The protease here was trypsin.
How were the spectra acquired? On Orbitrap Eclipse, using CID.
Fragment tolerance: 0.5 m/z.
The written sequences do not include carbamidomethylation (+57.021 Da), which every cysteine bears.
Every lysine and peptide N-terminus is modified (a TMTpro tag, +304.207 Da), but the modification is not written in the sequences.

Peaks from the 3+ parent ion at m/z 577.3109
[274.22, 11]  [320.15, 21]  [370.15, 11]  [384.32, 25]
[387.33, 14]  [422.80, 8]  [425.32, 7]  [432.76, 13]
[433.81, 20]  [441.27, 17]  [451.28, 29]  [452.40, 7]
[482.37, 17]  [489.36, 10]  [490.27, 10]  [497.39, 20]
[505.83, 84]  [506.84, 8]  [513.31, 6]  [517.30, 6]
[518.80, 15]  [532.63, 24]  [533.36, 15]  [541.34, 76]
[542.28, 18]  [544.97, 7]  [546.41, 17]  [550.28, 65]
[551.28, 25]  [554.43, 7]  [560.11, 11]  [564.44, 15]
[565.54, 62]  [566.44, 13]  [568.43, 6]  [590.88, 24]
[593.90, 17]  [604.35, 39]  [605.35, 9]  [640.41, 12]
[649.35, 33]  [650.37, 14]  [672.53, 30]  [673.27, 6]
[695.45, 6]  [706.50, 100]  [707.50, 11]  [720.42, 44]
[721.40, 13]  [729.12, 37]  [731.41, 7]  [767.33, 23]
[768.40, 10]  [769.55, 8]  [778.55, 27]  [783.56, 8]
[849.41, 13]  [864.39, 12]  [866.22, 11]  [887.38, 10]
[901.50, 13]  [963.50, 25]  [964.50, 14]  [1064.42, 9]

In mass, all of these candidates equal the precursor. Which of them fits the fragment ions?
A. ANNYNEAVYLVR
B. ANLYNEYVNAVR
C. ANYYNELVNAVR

Final answer: A, ANNYNEAVYLVR. Per candidate, the matched b and y ions number 12 for A, 7 for B and 2 for C.

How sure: 0.99
Peak annotations:
274.22,y2
387.33,y3
425.32,y7++
482.37,y8++
490.27,b2
505.83,b6++
541.34,b7++
550.28,y4
551.28,y4 isotope
590.88,b8++
604.35,b3
605.35,b3 isotope
649.35,y5
650.37,y5 isotope
672.53,b9++
720.42,y6
721.40,y6 isotope
729.12,b10++
767.33,b4
768.40,b4 isotope
778.55,b11++
849.41,y7
864.39,b5-NH3
963.50,y8
964.50,y8 isotope